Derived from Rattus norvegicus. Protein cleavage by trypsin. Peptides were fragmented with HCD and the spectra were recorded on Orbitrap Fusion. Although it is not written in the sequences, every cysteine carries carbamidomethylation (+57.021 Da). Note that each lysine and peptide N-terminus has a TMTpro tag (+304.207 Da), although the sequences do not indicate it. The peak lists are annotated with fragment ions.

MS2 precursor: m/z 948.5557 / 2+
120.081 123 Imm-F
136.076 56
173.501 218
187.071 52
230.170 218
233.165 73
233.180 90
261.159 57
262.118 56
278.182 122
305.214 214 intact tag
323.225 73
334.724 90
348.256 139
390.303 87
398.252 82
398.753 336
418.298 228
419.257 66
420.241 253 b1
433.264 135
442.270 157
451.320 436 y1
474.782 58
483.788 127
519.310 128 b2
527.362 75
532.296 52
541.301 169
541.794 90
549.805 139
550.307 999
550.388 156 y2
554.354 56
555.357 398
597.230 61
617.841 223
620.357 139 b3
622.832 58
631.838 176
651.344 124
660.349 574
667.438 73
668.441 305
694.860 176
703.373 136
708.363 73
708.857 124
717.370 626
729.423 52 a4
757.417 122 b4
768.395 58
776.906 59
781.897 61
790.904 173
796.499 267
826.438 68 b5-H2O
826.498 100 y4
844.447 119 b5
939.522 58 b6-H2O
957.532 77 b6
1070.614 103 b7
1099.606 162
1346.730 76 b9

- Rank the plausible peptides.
  DVTHSIIFEVK (confidence 99%)

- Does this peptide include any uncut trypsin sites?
  No, none.

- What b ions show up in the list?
  b1, b2, b3, b4, b5, b6, b7 and b9.